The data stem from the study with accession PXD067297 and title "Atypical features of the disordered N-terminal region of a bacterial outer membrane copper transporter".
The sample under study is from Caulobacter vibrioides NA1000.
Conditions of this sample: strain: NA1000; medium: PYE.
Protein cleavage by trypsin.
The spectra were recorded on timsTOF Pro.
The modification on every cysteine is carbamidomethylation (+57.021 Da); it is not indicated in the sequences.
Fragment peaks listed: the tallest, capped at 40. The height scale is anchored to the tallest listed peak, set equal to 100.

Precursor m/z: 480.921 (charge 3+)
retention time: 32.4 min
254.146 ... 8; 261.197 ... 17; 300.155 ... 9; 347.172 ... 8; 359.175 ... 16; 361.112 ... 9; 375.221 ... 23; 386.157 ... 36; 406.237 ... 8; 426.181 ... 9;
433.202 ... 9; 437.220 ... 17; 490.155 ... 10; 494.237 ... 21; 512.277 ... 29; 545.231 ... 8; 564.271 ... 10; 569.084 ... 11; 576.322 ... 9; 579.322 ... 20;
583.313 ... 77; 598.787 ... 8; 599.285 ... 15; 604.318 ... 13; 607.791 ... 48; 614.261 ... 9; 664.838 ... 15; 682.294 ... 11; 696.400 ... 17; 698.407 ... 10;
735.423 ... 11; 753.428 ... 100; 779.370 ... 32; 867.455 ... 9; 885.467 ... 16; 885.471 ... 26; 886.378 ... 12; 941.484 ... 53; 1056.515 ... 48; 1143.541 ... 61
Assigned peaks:
y3 +DLK 375.22
y4 +H 512.28
y5 +A 583.31
y6 +L 696.40
y7 +G 753.43
y9 +GM 941.48
y10 +D 1056.52
y11 +S 1143.54
y12^2 +A 607.79
y12-18^2 598.79
y12-17^2 599.29
GMGL internal 359.18
Proposed sequence: LLASDGMGLAHDLK - confident, 99%
Mods: none
Bonds covered: 9 of 13
Protein match: Orotidine 5'-phosphate decarboxylase (pyrF, B8GXJ5)
Position in protein: 39-52
Organism: Caulobacter vibrioides
Residues the ladder does not order: G6-M7, D12-K14